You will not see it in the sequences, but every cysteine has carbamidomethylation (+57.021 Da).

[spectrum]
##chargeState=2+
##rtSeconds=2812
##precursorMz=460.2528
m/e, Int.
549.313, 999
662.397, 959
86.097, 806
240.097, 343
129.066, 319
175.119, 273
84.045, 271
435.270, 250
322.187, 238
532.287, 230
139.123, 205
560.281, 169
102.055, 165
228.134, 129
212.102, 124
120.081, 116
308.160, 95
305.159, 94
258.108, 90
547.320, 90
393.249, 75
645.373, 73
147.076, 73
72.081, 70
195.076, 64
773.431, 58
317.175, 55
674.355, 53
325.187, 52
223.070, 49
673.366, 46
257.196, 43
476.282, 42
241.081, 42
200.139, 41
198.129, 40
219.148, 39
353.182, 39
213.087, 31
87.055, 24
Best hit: EQINLFR
Probability: 0.99
Next best: none close
Modified residues: none; Precursor mass error: -1.4 ppm; Explained intensity: 75%; Cleavages seen: 5 of 6
Peaks accounted for:
m/z 84.05: Imm-E-H2O
m/z 86.10: Imm-L/I
m/z 87.06: Imm-N
m/z 102.06: a1
m/z 120.08: Imm-F
m/z 175.12: y1
m/z 200.14: IN-CO internal
m/z 228.13: IN internal
m/z 240.10: b2-H2O
m/z 241.08: b2-NH3
m/z 258.11: b2
m/z 305.16: y2-NH3
m/z 322.19: y2
m/z 353.18: b3-H2O
m/z 435.27: y3
m/z 532.29: y4-NH3
m/z 549.31: y4
m/z 645.37: y5-NH3
m/z 662.40: y5
m/z 773.43: y6-NH3

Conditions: Source species: Schistosoma mansoni. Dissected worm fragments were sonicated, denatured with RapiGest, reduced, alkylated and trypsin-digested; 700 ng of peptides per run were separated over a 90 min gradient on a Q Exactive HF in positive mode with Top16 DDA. The sample: material: esophageal fragment of adult worm; time: adult, 45 days after mouse infection. Protease: trypsin. MS/MS acquired on Q Exactive HF.